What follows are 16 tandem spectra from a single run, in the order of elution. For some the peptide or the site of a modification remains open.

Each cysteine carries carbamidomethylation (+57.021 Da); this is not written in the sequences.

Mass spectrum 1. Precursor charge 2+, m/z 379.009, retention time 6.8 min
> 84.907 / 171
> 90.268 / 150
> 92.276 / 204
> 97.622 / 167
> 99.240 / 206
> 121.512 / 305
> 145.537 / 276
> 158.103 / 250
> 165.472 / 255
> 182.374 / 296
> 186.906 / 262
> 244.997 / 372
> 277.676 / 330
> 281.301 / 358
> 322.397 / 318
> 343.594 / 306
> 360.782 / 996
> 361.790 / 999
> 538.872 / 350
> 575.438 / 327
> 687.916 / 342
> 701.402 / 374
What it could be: unassigned

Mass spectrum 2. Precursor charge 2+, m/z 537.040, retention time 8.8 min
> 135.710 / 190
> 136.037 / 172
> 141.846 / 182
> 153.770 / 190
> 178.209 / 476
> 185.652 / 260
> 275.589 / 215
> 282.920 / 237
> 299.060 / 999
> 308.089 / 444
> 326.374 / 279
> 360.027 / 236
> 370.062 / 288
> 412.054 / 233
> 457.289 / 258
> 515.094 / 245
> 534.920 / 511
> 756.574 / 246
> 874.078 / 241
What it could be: no reliable match

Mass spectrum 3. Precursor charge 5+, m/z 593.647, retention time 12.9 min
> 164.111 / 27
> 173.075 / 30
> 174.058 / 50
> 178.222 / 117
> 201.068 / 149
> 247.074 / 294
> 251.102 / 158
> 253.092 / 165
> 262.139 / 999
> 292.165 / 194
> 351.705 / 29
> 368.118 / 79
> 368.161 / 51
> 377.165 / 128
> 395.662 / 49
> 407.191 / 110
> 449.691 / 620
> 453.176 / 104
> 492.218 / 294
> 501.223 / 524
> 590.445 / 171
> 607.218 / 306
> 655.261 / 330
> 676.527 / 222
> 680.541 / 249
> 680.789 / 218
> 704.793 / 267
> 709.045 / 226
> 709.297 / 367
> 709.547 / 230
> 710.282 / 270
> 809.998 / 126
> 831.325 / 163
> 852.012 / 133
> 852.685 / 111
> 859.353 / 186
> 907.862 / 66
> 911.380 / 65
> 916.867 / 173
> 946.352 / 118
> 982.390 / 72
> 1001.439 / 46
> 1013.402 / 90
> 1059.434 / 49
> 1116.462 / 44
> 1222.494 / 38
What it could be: no confident match

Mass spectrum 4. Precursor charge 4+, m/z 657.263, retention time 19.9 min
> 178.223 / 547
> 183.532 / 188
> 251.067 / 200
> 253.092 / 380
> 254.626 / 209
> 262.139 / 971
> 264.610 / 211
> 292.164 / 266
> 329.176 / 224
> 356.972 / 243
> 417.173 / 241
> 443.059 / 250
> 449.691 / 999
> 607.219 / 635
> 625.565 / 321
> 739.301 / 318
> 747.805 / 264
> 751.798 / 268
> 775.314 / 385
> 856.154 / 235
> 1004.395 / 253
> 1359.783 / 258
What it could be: not identified

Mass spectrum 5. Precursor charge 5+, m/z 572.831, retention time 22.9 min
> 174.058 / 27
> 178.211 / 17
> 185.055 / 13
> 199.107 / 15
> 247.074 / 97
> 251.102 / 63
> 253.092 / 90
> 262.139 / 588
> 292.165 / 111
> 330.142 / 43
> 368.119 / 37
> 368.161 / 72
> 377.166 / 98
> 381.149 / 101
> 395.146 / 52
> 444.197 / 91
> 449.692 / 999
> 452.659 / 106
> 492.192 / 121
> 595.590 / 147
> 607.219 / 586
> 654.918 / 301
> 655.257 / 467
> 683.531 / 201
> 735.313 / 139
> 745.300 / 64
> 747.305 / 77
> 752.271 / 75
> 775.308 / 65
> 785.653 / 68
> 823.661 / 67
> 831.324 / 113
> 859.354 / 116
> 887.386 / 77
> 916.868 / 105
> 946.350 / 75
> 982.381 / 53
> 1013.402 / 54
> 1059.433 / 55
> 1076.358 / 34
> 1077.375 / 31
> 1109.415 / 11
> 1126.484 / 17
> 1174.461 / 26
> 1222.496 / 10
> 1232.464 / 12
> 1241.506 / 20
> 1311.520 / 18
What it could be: no confident match

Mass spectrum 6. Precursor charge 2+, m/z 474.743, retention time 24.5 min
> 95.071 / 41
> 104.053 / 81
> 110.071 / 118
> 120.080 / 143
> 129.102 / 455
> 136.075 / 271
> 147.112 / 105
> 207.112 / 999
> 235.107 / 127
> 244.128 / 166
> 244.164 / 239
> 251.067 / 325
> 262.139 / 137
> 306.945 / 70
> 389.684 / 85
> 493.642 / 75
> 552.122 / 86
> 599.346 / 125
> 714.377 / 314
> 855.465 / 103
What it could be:
1. SFDGLGQPK [90%]
Mods: none
Protein match: Trp region conserved hypothetical membrane protein (MSMEG_3218, A0QX94)
Labelled peaks:
ion	m/z
a2	207.112
y1-18	129.102
y7	714.377
y2	244.164
imm(F)	120.080
b2	235.107
y6	599.346
y1	147.112

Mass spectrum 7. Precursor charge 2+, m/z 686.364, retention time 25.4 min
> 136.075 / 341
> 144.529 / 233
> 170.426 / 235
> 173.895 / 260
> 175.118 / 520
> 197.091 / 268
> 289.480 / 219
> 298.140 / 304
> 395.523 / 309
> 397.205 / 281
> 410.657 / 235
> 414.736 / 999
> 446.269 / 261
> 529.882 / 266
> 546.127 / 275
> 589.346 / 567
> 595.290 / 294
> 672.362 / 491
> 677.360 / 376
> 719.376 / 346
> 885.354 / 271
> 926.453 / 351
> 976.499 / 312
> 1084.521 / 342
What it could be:
1. (ac)-TATVERPESAIR [85%]
2. none of these [15%]
Mods: acetylation on the N-terminus
Labelled peaks:
ion	m/z
y7^2	414.736
y1	175.118
y6	672.362
parent-18^2	677.360
b8	926.453
b10	1084.521
b3-18	298.140
b4-18	397.205
b2-18	197.091
y4	446.269

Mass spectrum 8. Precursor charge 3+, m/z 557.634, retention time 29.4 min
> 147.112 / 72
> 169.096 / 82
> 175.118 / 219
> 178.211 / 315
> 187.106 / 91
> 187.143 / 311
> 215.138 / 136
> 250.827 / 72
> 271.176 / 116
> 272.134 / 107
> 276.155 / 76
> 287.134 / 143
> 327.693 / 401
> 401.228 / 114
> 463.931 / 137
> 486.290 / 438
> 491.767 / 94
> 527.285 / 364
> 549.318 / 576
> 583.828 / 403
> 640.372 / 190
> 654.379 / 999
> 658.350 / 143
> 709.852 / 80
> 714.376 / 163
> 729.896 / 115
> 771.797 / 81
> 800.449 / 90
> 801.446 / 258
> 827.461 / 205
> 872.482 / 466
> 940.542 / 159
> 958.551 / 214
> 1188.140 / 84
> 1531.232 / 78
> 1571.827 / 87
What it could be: unassigned

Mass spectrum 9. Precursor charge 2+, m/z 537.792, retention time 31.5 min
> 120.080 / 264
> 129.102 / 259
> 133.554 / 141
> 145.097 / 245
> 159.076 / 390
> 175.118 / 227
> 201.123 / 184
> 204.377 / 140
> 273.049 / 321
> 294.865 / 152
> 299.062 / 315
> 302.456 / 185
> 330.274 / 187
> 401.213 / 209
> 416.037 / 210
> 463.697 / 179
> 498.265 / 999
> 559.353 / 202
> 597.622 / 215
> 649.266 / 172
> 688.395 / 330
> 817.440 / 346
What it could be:
1. SAVEELVATR [95%]
Mods: none
Protein match: Uncharacterized protein (MSMEI_0247, I7FCU2)
Labelled peaks:
ion	m/z
b2	159.076
y7	817.440
y6	688.395
y1	175.118
y5	559.353

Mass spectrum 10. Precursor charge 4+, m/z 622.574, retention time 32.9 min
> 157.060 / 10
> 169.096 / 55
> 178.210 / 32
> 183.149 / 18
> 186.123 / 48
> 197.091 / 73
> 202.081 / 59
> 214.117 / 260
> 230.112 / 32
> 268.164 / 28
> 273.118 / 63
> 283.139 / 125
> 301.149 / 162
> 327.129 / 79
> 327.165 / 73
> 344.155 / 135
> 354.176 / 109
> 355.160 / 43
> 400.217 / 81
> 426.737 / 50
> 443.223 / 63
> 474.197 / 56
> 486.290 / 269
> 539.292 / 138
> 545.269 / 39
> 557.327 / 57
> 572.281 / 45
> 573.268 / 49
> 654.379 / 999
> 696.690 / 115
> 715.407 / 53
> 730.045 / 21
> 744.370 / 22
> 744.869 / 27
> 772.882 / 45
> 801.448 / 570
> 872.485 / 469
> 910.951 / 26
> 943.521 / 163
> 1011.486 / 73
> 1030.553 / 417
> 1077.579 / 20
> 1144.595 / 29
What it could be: none found

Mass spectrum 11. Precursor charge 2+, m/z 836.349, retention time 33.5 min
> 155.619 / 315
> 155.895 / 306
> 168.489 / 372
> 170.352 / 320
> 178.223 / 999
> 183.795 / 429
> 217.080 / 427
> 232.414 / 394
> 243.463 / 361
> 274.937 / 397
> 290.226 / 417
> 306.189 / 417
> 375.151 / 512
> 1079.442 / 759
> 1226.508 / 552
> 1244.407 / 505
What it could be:
1. SEASAFGCIDADESGR [90%]
Mods: only the fixed ones
Protein match: Glucose-1-phosphate adenylyltransferase (glgC, A0R2E1)
Labelled peaks:
ion	m/z
y10	1079.442
y11	1226.508
b4	375.151
b2	217.080

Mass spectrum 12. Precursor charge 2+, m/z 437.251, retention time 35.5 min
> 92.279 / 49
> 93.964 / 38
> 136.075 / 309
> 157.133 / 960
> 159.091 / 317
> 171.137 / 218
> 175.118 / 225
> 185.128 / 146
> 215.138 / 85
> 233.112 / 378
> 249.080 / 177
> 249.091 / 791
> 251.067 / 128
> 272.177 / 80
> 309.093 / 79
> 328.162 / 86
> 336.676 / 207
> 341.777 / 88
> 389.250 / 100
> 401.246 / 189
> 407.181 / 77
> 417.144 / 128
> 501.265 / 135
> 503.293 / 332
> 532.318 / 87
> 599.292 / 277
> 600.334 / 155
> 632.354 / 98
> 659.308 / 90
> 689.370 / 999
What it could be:
1. AIWNTIR [70%]
2. none of these [30%]
Labelled peaks:
ion	m/z
y5	689.370
a2	157.133
y4	503.293
imm(W)	159.091
y1	175.118
y5-17^2	336.676
b2	185.128
y3	389.250
internal TI	215.138

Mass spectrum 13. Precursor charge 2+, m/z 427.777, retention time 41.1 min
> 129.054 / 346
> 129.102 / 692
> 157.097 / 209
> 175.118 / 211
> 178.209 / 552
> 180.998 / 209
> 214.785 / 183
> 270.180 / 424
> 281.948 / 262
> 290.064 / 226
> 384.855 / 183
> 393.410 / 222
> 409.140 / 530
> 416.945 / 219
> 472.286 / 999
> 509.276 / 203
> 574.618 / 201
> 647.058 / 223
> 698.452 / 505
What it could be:
1. GVLLPSLR [75%]
2. none of these [25%]
Labelled peaks:
ion	m/z
y4	472.286
a2	129.102
y6	698.452
b3	270.180
y1	175.118
b2	157.097

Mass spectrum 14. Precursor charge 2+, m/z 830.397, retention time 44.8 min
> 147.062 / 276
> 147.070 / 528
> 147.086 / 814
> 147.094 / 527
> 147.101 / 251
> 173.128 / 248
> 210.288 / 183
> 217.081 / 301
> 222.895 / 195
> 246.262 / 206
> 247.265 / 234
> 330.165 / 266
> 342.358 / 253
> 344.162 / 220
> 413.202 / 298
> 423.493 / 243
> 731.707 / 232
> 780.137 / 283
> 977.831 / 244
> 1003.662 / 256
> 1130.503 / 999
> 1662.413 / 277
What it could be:
1. DTLTVGDQSYEIYR [60%]
2. none of these [40%]
Labelled peaks:
ion	m/z
y9	1130.503
b2	217.081
b4-18	413.202
b3	330.165

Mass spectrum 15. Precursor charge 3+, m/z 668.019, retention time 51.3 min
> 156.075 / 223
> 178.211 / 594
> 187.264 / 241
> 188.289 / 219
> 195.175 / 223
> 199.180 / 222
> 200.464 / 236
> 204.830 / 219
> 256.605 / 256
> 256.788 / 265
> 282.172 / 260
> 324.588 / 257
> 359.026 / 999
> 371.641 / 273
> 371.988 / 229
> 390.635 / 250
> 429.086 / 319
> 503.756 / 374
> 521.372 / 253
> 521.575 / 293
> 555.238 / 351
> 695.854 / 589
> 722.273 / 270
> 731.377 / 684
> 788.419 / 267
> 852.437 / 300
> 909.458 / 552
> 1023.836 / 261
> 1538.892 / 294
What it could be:
1. ALNEIAGVLDTGSLADMRR [90%]
Mods: none
Protein match: Substrate-binding region of ABC-type glycine betaine transport system (lpqZ, I7GDF8)
Labelled peaks:
ion	m/z
y14^2	731.377
y13^2	695.854
y17^2	909.458
y9^2	503.756
y16^2	852.437

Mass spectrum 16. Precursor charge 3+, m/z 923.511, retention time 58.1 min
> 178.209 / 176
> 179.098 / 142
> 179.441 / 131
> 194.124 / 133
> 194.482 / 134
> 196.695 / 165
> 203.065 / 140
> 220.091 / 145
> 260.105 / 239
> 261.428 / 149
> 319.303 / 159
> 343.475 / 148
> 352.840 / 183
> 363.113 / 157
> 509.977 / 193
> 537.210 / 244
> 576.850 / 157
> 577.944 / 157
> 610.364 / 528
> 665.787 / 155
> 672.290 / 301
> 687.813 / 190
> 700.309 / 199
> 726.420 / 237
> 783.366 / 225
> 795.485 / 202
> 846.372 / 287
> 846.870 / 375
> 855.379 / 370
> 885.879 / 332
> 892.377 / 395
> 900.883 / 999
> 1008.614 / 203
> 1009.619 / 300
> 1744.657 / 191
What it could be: unidentified

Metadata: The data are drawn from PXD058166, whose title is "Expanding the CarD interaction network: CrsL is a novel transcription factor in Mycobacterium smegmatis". The sample was prepared from Mycolicibacterium smegmatis. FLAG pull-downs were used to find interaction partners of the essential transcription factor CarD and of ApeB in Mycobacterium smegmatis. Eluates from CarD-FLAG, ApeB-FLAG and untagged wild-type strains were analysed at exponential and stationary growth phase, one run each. Recorded for this sample: material: cells; genotype: wild type (untagged); time: stationary phase (24 h); medium: Middlebrook 7H9 with 0.2% glycerol and 0.05% Tween 80; extract: anti-FLAG immunoprecipitation eluate. Digestion enzyme: trypsin. Mass spectrometer: Orbitrap Fusion Lumos. Fragmentation method: HCD.